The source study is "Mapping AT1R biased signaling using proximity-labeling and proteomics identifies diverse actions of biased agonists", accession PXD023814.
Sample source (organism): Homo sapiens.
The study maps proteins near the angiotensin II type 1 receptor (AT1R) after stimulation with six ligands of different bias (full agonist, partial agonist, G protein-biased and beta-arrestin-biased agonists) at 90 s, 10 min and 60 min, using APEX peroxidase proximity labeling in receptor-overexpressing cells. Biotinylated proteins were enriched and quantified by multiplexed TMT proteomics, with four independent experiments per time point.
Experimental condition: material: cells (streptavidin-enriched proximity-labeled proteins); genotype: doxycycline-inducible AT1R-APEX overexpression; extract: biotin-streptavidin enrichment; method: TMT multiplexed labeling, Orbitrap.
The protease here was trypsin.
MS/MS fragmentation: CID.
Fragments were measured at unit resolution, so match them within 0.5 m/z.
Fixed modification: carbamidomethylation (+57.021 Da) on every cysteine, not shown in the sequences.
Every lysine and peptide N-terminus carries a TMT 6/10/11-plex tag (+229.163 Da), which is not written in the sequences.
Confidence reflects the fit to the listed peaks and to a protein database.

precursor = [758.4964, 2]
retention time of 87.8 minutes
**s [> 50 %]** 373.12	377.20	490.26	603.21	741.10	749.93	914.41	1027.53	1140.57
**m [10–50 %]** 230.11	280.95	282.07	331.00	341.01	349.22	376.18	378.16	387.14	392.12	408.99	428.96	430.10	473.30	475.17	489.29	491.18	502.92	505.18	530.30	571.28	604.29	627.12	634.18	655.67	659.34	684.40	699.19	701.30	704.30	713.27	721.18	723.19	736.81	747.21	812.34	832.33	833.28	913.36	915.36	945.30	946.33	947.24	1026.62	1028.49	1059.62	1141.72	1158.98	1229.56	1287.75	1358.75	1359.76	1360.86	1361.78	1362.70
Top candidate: FLITQILVALR
Assignment confidence: 0.99
Mods: only the fixed ones | Molecular formula: C70[13C]4H127N16[15N]O16 | Explained intensity: 25% | Bonds covered: 6 of 10 | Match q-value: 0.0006 | Neutral mass: 1514.978 Da | Residues whose order the peaks leave open: L7-R11
Peak assignments:
377.20 b1
749.93 precursor-H2O++
490.26 b2
603.21 b3
913.36 y8
1026.62 y9
491.18 b2 13C
832.33 b5
378.16 b1 13C
349.22 a1
684.40 y6
704.30 b4
812.34 y7
571.28 y5